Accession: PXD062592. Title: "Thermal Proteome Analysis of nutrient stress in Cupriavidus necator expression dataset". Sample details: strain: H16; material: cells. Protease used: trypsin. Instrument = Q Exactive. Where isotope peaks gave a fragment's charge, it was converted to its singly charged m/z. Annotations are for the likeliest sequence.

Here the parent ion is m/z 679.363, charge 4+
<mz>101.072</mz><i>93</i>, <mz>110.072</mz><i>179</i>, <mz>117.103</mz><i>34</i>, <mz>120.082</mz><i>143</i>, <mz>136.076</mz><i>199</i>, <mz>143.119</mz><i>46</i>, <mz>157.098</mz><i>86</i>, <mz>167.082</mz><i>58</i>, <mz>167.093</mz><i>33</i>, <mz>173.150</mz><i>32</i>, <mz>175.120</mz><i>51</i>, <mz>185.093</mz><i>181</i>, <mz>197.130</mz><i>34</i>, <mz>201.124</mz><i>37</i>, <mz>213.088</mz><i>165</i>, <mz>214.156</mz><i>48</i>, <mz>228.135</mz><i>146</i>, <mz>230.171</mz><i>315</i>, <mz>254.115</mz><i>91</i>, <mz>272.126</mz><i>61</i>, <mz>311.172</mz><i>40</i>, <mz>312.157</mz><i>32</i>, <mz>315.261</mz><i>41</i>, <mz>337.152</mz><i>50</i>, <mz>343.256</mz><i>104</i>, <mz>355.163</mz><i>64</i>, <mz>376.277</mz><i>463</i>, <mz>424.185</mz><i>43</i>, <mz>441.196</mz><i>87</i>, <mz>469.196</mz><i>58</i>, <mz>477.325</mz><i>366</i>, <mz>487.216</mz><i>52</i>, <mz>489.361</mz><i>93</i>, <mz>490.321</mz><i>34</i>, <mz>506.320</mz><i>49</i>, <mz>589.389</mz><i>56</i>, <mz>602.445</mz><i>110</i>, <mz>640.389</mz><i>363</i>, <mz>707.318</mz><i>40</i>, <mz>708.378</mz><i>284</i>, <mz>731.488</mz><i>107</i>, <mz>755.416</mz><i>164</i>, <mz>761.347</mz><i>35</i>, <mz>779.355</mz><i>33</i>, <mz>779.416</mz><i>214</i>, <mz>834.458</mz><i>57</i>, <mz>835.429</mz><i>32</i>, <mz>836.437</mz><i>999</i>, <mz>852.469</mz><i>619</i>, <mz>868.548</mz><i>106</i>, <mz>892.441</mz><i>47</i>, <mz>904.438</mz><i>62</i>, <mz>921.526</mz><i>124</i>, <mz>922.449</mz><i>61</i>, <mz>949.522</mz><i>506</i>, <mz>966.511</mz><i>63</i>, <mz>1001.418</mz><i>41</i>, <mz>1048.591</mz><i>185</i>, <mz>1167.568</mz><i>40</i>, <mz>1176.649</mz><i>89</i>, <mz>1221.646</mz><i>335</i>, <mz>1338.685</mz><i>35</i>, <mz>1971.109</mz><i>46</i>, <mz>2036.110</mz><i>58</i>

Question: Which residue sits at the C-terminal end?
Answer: It is lysine (K).

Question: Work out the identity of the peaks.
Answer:
  376.28 y1+ +K(tmt)
  477.33 y2+ +T
  640.39 y3+ +Y
  755.42 y4+ +D
  852.47 y5+ +P
  966.51 y6+ +N
  1338.69 y10+
  343.26 b1+ +(tmt)-I
  506.32 b2+ +Y
  708.38 b4+ +SD
  779.42 b5+ +A
  836.44 b6+ +G
  949.52 b7+ +I
  1048.59 b8+ +V
  1176.65 b9+ +Q
  834.46 y5-H2O+
  315.26 a1+
  921.53 a7+
  157.10 internal SP-CO
  167.08 internal SP-H2O
  185.09 internal SP
  201.12 internal IS
  213.09 internal PD
  228.14 internal VQ
  254.12 internal SPS-H2O
  272.13 internal SPS
  487.22 internal PSSTN
  101.07 immonium Q
  136.08 immonium Y
  230.17 cleaved tag

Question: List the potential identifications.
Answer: (tmt)-IYSDAGIVQISPSSTNPDYTK(tmt) (confidence 99%)

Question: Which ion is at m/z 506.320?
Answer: You are looking at b2+ at m/z 506.320, which corresponds to the first 2 residues (IY), charge 1+.